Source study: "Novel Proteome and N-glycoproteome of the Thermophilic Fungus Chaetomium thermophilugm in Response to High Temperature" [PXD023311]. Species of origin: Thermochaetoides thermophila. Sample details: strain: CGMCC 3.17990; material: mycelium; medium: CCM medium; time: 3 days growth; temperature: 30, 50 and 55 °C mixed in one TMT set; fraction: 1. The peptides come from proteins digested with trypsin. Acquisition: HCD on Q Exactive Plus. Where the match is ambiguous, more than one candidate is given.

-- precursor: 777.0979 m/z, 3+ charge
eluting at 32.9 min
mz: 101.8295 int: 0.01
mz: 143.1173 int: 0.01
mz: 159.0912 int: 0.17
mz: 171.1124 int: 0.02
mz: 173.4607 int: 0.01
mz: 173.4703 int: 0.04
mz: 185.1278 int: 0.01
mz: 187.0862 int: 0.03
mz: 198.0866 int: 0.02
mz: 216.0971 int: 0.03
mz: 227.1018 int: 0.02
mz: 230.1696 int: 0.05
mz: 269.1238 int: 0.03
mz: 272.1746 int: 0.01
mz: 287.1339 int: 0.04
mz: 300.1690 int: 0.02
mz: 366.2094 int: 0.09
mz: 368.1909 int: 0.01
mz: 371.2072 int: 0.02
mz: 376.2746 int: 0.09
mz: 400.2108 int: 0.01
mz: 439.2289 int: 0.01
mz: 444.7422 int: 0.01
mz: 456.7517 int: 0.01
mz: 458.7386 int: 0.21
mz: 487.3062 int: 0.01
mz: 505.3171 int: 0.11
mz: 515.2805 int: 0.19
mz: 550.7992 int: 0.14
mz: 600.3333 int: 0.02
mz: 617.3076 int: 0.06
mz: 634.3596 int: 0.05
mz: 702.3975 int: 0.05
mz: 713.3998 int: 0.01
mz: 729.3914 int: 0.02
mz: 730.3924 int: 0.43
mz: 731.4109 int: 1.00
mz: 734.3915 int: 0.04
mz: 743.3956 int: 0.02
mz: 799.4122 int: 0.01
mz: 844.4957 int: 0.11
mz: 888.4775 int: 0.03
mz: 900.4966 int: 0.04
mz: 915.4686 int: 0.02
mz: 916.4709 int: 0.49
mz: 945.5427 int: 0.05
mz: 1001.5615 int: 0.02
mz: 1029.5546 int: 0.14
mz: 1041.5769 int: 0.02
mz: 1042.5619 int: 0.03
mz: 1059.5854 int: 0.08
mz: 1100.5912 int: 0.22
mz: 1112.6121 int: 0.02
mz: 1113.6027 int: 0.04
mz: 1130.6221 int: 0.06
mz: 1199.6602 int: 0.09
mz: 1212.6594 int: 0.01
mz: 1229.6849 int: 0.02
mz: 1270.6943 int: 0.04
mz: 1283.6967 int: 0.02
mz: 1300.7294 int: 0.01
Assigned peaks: 376.2746 -> y1, 505.3171 -> y2, 634.3596 -> y3, 731.4109 -> y4, 366.2094 -> y4^2, 844.4957 -> y5, 945.5427 -> y6, 1059.5854 -> y7, 1130.6221 -> y8, 1229.6849 -> y9, 1300.7294 -> y10, 617.3076 -> b5, 730.3924 -> b6, 916.4709 -> b7, 1029.5546 -> b8, 1100.5912 -> b9, 1199.6602 -> b10, 1270.6943 -> b11, 487.3062 -> y2-H2O, 713.3998 -> y4-H2O, 1041.5769 -> y7-H2O, 1042.5619 -> y7-NH3, 1112.6121 -> y8-H2O, 1113.6027 -> y8-NH3, 1212.6594 -> y9-NH3, 1283.6967 -> y10-NH3, 702.3975 -> a6, 888.4775 -> a7, 1001.5615 -> a8, 143.1173 -> int(GI-CO), 171.1124 -> int(GI), 185.1278 -> int(IA), 198.0866 -> int(NT-H2O), 216.0971 -> int(NT), 227.1018 -> int(PE), 269.1238 -> int(ANT-H2O), 272.1746 -> int(IW-CO), 287.1339 -> int(ANT), 300.1690 -> int(IW), 371.2072 -> int(WIA), 159.0912 -> imm. W, 230.1696 -> intact tag
Best match: (tmt)-DGTGGIWIAVANTLPEEK(tmt) - 99%
Modified residues: a TMT 6/10/11-plex tag on the N-terminus and a TMT 6/10/11-plex tag on K18 | Monoisotopic mass: 2328.2731 Da | Mass error: -0.5 ppm | Source protein: UDP-galactopyranose mutase-like protein (CTHT_0002740, G0RZF1) | Neutral mass: 2328.272 Da | Order not shown by the fragments: D1-G5